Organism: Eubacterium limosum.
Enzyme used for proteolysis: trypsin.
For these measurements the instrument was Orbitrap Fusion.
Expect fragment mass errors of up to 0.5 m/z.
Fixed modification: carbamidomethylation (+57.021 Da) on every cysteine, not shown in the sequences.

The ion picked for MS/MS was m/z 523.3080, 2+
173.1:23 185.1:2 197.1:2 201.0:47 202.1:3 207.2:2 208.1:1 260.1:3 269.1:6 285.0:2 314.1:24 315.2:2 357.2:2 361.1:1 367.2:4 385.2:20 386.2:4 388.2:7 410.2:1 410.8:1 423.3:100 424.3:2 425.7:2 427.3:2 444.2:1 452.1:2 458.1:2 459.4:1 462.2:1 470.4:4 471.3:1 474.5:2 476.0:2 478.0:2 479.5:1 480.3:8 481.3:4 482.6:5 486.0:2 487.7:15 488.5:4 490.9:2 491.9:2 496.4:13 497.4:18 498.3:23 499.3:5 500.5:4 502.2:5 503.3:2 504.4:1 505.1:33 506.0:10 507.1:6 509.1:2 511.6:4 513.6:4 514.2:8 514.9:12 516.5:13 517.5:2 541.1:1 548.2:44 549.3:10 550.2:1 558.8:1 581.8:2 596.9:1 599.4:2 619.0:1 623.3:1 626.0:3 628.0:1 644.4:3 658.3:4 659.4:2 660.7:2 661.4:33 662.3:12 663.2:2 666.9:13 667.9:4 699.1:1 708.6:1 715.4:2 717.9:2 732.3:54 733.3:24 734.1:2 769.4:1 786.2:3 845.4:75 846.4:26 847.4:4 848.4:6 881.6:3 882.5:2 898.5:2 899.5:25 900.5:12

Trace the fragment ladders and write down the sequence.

A neutral mass of 1044.601 Da follows from the precursor at m/z 523.3080 with charge 2+.

y-ion series, C-terminus onward, starting at 19.018 (water plus a proton):
y2 260.1: +241.1 = maybe K/Q + L/I; order not shown
y3 388.2: +128.1 = K/Q
y4 548.2: +160.0 = C(+57.02)
y5 661.4: +113.2 = L/I
y6 732.3: +70.9 = A
y7 845.4: +113.1 = L/I
From the last y ion up to MH+: 200.2 = maybe A + E, or L/I + S, or T + V; order not shown

Stepping through the b ions from the N-terminus, beginning from a proton (1.007):
b2 201.0: +200.0 = maybe A + E, or L/I + S, or T + V; order not shown
b3 314.1: +113.1 = L/I
b4 385.2: +71.1 = A
b5 498.3: +113.1 = L/I
b6 658.3: +160.0 = C(+57.02)
b8 899.5: +241.2 = maybe K/Q + L/I; order not shown
From the last b ion up to MH+ less water: 128.1 = K/Q

Across the two ladders, b 899.5 to the complement of y 260.1: 113.0 = L/I

Together the steps give {200.0}LALC(K/Q)L(K/Q), with each open stretch written as its mass. Any L could be I.

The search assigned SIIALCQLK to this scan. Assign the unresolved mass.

200.0 = SI (calculated 200.116)
Calculated mass 1044.600 Da; observed 1044.601 Da.

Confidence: 0.99
Assignments: 423.3 = y7^2, 845.4 = y7, 732.3 = y6, 201.0 = b2, 548.2 = y4, 661.4 = y5, 846.4 = y7 M+1, 899.5 = b8, 314.1 = b3, 733.3 = y6 M+1, 173.1 = a2, 498.3 = b5, 385.2 = b4, 662.3 = y5 M+1, 900.5 = b8 M+1, 549.3 = y4 M+1, 480.3 = b5-18, 514.2 = precursor-18^2, 388.2 = y3, 499.3 = b5 M+1, 386.2 = b4 M+1, 658.3 = b6, 367.2 = b4-18, 260.1 = y2, 357.2 = a4, 659.4 = b6 M+1